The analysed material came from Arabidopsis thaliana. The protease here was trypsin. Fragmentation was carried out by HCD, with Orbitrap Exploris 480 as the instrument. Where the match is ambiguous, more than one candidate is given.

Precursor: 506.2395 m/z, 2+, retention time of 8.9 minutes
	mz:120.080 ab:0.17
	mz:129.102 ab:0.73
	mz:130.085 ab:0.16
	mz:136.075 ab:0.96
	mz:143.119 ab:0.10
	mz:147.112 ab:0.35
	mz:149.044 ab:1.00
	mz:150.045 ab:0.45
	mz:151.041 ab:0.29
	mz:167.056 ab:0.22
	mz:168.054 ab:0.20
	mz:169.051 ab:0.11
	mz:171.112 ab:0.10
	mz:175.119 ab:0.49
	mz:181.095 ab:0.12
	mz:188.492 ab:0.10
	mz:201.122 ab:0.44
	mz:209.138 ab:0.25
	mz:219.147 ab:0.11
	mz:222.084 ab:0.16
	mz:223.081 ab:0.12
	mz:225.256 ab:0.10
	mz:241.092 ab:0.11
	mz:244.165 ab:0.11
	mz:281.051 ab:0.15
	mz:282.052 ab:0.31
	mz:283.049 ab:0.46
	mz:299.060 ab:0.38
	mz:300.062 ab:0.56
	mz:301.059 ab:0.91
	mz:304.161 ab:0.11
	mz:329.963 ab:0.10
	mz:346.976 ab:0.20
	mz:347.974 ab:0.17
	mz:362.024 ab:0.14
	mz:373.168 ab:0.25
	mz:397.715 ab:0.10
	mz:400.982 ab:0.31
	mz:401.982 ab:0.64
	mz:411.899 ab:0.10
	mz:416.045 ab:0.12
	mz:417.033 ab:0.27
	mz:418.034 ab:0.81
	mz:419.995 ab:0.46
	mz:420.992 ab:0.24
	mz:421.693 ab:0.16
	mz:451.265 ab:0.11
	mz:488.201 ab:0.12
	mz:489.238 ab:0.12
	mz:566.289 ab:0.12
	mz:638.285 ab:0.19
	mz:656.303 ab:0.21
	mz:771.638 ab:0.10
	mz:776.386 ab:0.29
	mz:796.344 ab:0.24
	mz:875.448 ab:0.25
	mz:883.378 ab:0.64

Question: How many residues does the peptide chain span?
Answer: 8 residues long.

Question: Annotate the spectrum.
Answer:
136.075	imm(Y)
175.119	y1
451.265	y3
566.289	y4
796.344	y6
883.378	y7

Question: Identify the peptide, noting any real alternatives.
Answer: KSDDDLYR
How sure: 0.98

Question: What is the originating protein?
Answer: Root phototropism protein 2 (RPT2, Q682S0), residues 404 to 411; the same sequence is also encoded elsewhere (other genes: 4).

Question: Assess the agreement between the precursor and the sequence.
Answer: The calculated m/z comes out at 506.2407, for an error of -2.4 ppm.